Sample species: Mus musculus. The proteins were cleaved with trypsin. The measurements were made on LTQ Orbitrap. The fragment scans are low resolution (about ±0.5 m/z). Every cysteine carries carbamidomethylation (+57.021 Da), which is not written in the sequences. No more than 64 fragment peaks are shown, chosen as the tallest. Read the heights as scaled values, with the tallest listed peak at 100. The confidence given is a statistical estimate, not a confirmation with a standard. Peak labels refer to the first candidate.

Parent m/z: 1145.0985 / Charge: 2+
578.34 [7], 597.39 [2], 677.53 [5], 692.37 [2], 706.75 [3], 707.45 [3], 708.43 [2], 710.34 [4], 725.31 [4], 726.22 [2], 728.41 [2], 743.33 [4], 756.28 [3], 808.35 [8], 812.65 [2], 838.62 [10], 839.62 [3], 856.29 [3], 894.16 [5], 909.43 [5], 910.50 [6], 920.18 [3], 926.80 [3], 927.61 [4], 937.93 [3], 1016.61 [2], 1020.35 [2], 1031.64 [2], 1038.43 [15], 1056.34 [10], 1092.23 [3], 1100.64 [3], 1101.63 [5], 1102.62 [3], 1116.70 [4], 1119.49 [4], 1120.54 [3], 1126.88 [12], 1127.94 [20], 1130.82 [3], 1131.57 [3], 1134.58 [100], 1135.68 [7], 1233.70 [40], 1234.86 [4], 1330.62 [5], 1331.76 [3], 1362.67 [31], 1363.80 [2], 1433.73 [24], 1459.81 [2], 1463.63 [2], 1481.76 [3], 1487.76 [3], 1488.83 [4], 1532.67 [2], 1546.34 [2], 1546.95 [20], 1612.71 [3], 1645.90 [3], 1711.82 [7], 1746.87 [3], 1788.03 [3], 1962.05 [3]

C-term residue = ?
R (arginine).

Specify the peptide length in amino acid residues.
Peptide length = 20 residues.

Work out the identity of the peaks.
578.34 (y4+); 677.53 (y5+); 808.35 (y6+); 1134.58 (y9+); 1233.70 (y10+); 1362.67 (y11+); 1433.73 (y12+); 1546.95 (y13+); 1645.90 (y14+); 1746.87 (y15+); 743.33 (b7+); 856.29 (b8+); 927.61 (b9+); 1056.34 (b10+); 1481.76 (b14+); 1612.71 (b15+); 1711.82 (b16+); 1962.05 (b18+); 1116.70 (y9-H2O+); 725.31 (b7-H2O+); 838.62 (b8-H2O+); 909.43 (b9-H2O+); 910.50 (b9-NH3+); 1038.43 (b10-H2O+); 1135.68 (y9+ iso1); 1234.86 (y10+ iso1); 1363.80 (y11+ iso1)

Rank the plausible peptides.
ETLAQTVLAEVPTQMVSYFR(+6.02) [0.99]

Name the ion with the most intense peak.
The signal at m/z 1134.58 corresponds to y9+, namely the last 9 residues (PTQMVSYFR), charge 1+.

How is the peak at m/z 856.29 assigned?
The peak at m/z 856.29 belongs to b8+, i.e. the first 8 residues (ETLAQTVL), charge 1+.